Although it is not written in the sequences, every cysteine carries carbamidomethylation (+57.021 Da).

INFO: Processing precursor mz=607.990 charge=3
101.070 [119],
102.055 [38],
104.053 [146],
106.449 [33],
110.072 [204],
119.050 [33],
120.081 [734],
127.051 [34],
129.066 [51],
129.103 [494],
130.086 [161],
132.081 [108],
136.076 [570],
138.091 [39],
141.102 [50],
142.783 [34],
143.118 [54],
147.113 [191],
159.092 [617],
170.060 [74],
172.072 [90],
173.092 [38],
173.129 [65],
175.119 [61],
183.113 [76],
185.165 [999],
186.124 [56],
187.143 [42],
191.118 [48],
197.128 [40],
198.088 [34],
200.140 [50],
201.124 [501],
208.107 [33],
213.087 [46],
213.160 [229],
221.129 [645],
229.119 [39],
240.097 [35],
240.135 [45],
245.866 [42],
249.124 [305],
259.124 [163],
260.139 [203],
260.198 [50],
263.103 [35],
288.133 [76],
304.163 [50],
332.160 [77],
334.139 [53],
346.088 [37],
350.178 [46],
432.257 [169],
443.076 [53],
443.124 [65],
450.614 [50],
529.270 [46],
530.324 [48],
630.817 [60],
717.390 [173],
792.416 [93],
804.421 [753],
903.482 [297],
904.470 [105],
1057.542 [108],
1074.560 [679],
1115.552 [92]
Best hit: LVTFTWGNVSGIDREK
Estimated probability: 0.99
Modifications: none | Calculated monoisotopic mass: 1820.9421 Da | Explained intensity: 70% | Bond coverage: 8 of 15
Annotation: 185.165 (a_2) | 804.421 (y_7) | 120.081 (F immonium) | 1074.560 (y_10) | 221.129 (int(TF-28)) | 159.092 (W immonium) | 201.124 (int(VT)) | 129.103 (y_1-18) | 249.124 (int(TF)) | 903.482 (y_8) | 213.160 (b_2) | 260.139 (int(TW-28)) | 147.113 (y_1) | 717.390 (y_6) | 432.257 (y_3) | 130.086 (y_1-17) | 172.072 (int(GN)) | 288.133 (int(TW)) | 183.113 (int(VT-18)) | 173.129 (int(VT-28)) | 630.817 (y_11(2+)) | 529.270 (y_4-18) | 229.119 (int(ID)) | 102.055 (E immonium)

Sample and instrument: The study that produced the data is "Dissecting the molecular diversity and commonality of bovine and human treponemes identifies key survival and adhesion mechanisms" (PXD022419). Experimental condition: material: cell pellet. Digestion was done with trypsin. Source instrument: Q Exactive.